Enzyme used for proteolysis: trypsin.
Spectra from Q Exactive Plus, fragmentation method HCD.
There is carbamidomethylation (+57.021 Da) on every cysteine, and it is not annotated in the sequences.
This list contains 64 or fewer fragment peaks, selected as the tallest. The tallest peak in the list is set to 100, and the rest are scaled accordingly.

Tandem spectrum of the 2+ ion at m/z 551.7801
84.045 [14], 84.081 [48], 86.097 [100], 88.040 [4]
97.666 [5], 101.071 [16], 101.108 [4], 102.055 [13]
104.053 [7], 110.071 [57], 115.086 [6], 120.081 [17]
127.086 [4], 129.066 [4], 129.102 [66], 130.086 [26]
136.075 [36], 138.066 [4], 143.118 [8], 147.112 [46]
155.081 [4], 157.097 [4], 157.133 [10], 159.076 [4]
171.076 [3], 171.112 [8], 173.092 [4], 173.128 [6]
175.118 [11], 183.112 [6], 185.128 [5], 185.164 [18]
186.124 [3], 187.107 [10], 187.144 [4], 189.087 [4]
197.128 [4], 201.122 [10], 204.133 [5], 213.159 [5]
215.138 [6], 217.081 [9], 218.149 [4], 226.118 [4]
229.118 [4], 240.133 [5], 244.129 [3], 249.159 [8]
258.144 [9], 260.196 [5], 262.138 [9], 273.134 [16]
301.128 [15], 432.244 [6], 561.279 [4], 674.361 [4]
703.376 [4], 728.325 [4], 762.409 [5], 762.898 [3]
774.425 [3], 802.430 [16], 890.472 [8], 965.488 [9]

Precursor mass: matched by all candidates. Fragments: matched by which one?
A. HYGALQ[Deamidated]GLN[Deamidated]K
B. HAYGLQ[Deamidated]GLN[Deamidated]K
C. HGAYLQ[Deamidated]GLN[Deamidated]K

Choice A (HYGALQ[Deamidated]GLN[Deamidated]K).

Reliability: 0.99
Fragment annotation: K-NH3 immonium 84.081; L/I immonium 86.097; int(GA-CO) 101.071; K immonium 101.108; H immonium 110.071; int(GA) 129.066; y1-H2O 129.102; y1-NH3 130.086; Y immonium 136.075; int(GL-CO) 143.118; y1 147.112; int(AL-CO) 157.133; int(GL) 171.112; int(AL) 185.128; int(LN[Deamidated]-CO) 201.122; int(LN[Deamidated]) 229.118; y2-H2O 244.129; y2 262.138; a2 273.134; b2 301.128; y4 432.244; y5 561.279; y6 674.361; b7 728.325; y8 802.430; y9 965.488